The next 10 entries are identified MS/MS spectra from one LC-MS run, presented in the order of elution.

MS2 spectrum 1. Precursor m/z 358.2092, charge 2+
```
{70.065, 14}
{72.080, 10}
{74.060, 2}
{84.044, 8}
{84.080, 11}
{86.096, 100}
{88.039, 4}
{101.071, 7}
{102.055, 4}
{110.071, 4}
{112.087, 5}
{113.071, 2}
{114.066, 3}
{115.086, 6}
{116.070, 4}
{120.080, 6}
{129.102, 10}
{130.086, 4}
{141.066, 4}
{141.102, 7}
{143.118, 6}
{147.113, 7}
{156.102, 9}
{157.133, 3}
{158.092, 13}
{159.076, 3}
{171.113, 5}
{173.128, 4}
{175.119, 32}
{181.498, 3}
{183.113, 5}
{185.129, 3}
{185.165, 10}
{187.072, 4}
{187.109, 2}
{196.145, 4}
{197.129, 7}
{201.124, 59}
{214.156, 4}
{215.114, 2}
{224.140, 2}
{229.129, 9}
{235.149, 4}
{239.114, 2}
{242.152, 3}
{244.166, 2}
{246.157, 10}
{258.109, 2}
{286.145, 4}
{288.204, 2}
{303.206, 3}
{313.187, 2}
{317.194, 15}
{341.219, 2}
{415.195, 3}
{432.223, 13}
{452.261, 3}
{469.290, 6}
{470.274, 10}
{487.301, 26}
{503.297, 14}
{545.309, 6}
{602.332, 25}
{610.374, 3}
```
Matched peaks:
175.119 y1
246.157 y2
317.194 y3
432.223 y4
545.309 y5
602.332 y6
171.113 b2
158.092 y1-17
229.129 y2-17
415.195 y4-17
143.118 a2
159.076 internal DA-28
187.072 internal DA
258.109 internal DAA
86.096 imm. L/I
88.039 imm. D
112.087 imm. R-17
Rank 1: LGLDAAR
Confidence: 0.99

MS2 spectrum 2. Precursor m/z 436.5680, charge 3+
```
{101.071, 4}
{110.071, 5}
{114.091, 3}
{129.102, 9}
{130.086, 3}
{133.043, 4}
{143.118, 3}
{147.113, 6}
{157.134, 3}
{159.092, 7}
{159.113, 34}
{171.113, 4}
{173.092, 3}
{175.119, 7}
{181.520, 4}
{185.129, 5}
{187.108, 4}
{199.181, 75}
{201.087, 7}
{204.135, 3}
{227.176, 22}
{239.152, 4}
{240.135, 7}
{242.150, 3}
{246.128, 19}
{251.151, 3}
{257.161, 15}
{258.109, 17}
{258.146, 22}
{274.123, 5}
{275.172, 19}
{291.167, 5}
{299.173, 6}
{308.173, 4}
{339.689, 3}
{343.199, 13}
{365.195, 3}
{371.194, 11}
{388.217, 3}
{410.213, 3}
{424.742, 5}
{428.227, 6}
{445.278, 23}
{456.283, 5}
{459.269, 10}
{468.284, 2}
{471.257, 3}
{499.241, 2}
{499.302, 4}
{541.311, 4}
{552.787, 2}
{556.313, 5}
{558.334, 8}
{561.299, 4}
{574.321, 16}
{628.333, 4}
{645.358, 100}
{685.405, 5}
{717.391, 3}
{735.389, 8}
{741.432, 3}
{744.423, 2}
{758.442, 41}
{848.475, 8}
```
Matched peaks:
147.113 y1
204.135 y2
291.167 y3
428.227 y4
541.311 y5
339.689 y6^2
735.389 y7
848.475 y8
424.742 y8^2
561.299 y10^2
187.108 b2
552.787 b10^2
129.102 y1-18
130.086 y1-17
410.213 y4-18
159.113 a2
110.071 imm. H
133.043 imm. C(cam)
Rank 1: SVC[+57.0215]LLGHLHSGK
Confidence: 0.99
Further peaks fit a co-eluting peptide: ILAEGLQK/2 at m/z 436.27, with b2 227.176, y2 275.172, y4 445.278, y5 574.321, y6 645.358, y7 758.442

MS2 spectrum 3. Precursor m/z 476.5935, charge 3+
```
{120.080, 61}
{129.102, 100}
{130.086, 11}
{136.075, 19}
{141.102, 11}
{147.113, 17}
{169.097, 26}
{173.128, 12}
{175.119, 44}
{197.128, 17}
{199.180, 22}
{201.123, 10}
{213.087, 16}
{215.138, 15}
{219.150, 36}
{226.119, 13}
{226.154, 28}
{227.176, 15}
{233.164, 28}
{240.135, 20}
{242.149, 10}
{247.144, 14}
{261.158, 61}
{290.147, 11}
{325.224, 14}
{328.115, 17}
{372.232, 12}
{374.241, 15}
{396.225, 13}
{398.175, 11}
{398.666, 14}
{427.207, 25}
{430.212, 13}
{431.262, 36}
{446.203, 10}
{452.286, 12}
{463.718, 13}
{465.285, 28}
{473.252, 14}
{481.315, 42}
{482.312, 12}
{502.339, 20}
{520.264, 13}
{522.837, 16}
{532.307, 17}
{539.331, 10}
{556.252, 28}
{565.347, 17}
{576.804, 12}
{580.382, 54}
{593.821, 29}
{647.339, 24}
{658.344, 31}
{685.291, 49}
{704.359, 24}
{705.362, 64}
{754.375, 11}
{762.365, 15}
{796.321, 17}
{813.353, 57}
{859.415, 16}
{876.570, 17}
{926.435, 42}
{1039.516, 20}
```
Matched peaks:
175.119 y1
290.147 y2
427.207 y3
556.252 y4
685.291 y5
813.353 y6
926.435 y7
463.718 y7^2
1039.516 y8
520.264 y8^2
576.804 y9^2
502.339 b4
796.321 y6-17
398.175 y6-18^2
398.666 y6-17^2
372.232 b3-17
120.080 imm. F
Rank 1: KFLLLQEEHDR
Confidence: 0.99
Further peaks fit a co-eluting peptide: KPVVGVPKPAAPDDTGINK/4 at m/z 476.52, with y1 147.113, b2 226.154, y2 261.158, b3 325.224, y3 374.241, y4 431.262, b5 481.315, y5 532.307, b6 580.382, y6 647.339, y7 762.365, y8 859.415

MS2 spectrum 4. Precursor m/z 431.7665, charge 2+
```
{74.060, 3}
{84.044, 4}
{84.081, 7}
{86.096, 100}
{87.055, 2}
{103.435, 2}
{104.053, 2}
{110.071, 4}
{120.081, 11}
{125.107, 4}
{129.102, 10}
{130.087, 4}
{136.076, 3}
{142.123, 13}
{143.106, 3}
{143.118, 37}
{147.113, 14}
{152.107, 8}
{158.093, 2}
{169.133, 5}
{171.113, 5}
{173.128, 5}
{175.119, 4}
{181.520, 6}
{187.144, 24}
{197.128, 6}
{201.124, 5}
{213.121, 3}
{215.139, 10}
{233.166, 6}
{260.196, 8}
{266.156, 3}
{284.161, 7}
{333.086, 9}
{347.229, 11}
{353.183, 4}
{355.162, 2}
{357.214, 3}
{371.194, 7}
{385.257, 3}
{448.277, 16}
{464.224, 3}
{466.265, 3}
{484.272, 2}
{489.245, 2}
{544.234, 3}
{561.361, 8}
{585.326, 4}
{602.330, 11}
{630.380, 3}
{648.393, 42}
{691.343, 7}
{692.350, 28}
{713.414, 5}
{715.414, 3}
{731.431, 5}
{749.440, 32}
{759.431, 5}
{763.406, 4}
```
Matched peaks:
147.113 y1
260.196 y2
347.229 y3
448.277 y4
561.361 y5
648.393 y6
749.440 y7
215.139 b2
129.102 y1-18
130.087 y1-17
630.380 y6-18
731.431 y7-18
197.128 b2-18
284.161 b3-18
585.326 b6-18
187.144 a2
173.128 internal SL-28
201.124 internal SL
74.060 imm. T
84.081 imm. K-17
86.096 imm. L/I
Rank 1: LTSLTSLK
Confidence: 0.99

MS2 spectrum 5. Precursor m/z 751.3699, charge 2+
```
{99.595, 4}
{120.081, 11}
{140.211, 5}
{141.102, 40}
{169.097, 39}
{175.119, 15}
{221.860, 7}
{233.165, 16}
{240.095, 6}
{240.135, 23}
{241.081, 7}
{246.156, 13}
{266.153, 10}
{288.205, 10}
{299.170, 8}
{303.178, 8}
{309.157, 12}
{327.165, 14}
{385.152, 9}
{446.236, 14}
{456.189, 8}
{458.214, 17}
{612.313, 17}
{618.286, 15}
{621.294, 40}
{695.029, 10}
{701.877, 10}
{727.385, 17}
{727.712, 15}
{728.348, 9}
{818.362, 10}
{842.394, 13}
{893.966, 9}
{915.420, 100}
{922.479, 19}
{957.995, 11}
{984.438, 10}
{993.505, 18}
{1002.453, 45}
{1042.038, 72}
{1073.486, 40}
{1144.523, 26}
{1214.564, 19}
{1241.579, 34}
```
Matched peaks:
175.119 y1
246.156 y2
446.236 y4
618.286 y6
818.362 y8
915.420 y9
458.214 y9^2
1002.453 y10
1073.486 y11
1144.523 y12
1241.579 y13
621.294 y13^2
984.438 y10-18
233.165 a2
141.102 internal PA-28
169.097 internal PA
240.135 internal PAA
327.165 internal PAAS
120.081 imm. F
Rank 1: FLPAASPAEGDAEAR
Confidence: 0.99

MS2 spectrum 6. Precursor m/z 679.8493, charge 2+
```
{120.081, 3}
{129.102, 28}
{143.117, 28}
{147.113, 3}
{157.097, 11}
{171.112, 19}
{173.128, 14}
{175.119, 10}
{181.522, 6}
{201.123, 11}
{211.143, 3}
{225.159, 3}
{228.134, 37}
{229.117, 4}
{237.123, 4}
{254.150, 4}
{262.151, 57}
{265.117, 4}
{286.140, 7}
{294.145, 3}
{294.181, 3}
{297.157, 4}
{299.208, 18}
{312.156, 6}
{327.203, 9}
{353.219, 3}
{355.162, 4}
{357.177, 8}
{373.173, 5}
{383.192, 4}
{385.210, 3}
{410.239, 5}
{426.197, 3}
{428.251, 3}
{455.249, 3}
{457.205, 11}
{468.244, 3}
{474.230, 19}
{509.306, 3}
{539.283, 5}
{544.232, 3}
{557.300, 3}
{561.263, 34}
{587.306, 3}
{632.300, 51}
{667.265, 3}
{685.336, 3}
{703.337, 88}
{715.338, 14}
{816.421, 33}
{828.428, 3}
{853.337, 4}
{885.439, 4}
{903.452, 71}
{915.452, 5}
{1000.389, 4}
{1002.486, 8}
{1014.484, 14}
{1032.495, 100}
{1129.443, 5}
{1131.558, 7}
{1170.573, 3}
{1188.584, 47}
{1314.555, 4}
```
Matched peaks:
175.119 y1
262.151 y2
474.230 y4
561.263 y5
632.300 y6
703.337 y7
816.421 y8
903.452 y9
1032.495 y10
1131.558 y11
1188.584 y12
171.112 b2
228.134 b3
327.203 b4
457.205 y4-17
544.232 y5-17
885.439 y9-18
1014.484 y10-18
1170.573 y12-18
143.117 a2
299.208 a4
129.102 internal VG-28
157.097 internal VG
173.128 internal SL-28
201.123 internal SL
229.117 internal VE
286.140 internal GVE
373.173 internal GVES
385.210 internal VGVE
Rank 1: AVGVESLAASPDSR
Confidence: 0.99

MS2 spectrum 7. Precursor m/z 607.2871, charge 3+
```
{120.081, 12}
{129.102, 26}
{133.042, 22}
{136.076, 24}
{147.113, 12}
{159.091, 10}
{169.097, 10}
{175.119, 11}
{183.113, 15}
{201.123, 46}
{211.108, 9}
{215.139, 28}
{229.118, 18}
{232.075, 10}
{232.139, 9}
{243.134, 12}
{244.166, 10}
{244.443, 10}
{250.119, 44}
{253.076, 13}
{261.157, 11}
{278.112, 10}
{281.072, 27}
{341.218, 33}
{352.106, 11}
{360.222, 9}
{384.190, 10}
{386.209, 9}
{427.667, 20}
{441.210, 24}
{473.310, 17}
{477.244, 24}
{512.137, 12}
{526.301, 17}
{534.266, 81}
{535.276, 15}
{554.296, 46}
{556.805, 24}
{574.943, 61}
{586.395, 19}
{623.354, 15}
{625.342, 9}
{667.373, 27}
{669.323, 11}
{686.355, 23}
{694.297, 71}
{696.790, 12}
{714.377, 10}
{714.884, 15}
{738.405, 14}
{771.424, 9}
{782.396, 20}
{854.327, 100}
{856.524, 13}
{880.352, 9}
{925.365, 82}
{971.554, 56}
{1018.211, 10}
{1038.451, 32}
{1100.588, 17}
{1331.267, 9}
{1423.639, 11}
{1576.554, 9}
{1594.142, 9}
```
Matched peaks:
175.119 y1
232.139 y2
477.244 y5
534.266 y6
694.297 y7
854.327 y8
427.667 y8^2
925.365 y9
1038.451 y10
1423.639 y15
229.118 b2
669.323 b8
211.108 b2-18
201.123 a2
384.190 internal PASGA
441.210 internal PASGAG
133.042 imm. C(cam)
Rank 1: EVPASGAGLLAC[+57.0215]C[+57.0215]GGSTGR
Confidence: 0.99

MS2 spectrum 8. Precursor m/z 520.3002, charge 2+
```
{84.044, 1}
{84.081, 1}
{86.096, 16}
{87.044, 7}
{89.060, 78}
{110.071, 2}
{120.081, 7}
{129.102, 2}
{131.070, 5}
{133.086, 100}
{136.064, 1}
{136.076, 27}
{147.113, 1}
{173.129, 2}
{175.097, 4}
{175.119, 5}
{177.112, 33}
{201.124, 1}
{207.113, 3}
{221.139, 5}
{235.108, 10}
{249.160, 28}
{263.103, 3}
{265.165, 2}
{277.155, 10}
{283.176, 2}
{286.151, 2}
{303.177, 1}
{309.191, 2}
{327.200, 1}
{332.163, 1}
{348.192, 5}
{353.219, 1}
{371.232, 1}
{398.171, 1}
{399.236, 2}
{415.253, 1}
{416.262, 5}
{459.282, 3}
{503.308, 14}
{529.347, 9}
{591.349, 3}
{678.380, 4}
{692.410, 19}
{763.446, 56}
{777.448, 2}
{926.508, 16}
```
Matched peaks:
175.119 y1
303.177 y2
416.262 y3
529.347 y4
692.410 y5
763.446 y6
926.508 y7
277.155 b2
348.192 b3
286.151 y2-17
399.236 y3-17
249.160 a2
398.171 internal YAY
84.044 imm. Q-17
86.096 imm. L/I
136.076 imm. Y
Rank 1: LYAYLLQR
Confidence: 0.99

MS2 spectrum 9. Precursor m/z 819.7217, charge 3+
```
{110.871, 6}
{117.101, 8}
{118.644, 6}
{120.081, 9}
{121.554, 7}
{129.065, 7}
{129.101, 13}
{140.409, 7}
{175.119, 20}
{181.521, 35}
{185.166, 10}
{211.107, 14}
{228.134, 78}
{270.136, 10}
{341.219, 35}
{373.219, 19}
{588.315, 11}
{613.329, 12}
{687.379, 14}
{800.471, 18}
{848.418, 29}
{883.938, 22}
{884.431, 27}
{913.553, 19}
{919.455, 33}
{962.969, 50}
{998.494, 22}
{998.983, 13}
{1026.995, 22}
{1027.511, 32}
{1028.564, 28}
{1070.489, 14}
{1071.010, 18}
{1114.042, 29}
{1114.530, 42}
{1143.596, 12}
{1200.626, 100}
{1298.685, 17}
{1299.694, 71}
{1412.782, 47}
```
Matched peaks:
175.119 y1
848.418 y14^2
883.938 y15^2
919.455 y16^2
962.969 y17^2
998.494 y18^2
1026.995 y19^2
1114.042 y21^2
120.081 imm. F
Rank 1: ETSSGASAATSDLSREDVEELFR
Confidence: 0.90
Further peaks fit a co-eluting peptide: VQIVGDDLLVTNPTR/2 at m/z 820.45, with b2 228.134, b3 341.219, y3 373.219, y5 588.315, y6 687.379, y7 800.471, y8 913.553, y11 1200.626, y12 1299.694, y13 1412.782

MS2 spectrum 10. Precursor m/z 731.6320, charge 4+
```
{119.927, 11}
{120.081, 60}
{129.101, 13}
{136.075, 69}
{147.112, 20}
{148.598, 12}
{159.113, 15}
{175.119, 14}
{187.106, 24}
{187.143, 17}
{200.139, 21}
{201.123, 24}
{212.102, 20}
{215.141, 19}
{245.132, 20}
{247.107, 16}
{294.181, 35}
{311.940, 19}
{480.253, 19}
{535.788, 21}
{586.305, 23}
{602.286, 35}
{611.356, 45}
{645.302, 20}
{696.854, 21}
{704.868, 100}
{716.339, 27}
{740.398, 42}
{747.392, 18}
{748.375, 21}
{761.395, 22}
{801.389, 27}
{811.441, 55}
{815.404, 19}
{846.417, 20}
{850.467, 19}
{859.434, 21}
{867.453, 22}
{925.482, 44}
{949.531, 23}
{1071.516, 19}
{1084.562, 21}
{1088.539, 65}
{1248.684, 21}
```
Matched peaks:
147.112 y1
294.181 y2
611.356 y5
740.398 y6
811.441 y7
925.482 y8
1088.539 y9
187.106 b2
129.101 y1-18
1071.516 y9-17
159.113 a2
201.123 internal IS
212.102 internal PN
120.081 imm. F
136.075 imm. Y
Rank 1: VSPNINFLISHTVGDIQYNAEGFLFK
Confidence: 0.90

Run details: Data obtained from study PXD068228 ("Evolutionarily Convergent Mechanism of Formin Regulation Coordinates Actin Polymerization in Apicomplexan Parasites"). The sample was prepared from Toxoplasma gondii ME49. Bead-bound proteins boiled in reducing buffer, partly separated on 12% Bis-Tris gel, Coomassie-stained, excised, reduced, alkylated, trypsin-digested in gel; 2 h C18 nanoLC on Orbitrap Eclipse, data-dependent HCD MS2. The enzyme used for digestion was trypsin. Source instrument: Orbitrap Eclipse.